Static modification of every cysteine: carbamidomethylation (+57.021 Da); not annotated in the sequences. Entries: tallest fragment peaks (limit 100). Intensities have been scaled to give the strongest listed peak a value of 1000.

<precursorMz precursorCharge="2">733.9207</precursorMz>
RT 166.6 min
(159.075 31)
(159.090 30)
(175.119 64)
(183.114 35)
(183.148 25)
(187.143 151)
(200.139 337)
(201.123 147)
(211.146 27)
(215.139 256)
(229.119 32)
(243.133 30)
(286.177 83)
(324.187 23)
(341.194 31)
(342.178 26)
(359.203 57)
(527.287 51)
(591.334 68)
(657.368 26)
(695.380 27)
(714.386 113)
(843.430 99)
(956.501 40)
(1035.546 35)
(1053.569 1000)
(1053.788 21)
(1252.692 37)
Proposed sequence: TLAKPLEGAVQPSR
Confidence: confident, 99%
Other possibilities: none close
PTMs: none; Chemical formula: C64H111N19O20; Matched intensity: 87%; Protein: Protein-L-isoaspartate O-methyltransferase (pcm, Q1LJU4); Protein positions: 201-214; Species: Cupriavidus metallidurans; Neutral mass: 1465.827 Da
Annotated peaks:
175.119  y1
183.148  int(PL-28)
187.143  a2
200.139  int(AK)
211.146  int(PL)
215.139  b2
243.133  int(LE)
286.177  b3
341.194  y3-18
342.178  y3-17
359.203  y3
527.287  y10^2
591.334  y11^2
657.368  y6
714.386  y7
843.430  y8
1035.546  y10-18
1053.569  y10
1252.692  y12

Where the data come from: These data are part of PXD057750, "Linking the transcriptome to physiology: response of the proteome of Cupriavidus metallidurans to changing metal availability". The sample originates from Cupriavidus metallidurans CH34. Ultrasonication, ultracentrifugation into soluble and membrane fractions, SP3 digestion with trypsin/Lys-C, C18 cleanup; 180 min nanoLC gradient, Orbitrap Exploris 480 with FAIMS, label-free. Sample conditions: medium: Tris-buffered mineral salt medium with sodium gluconate. Proteolysis was carried out with trypsin. Data were collected with HCD fragmentation on Orbitrap Exploris 480.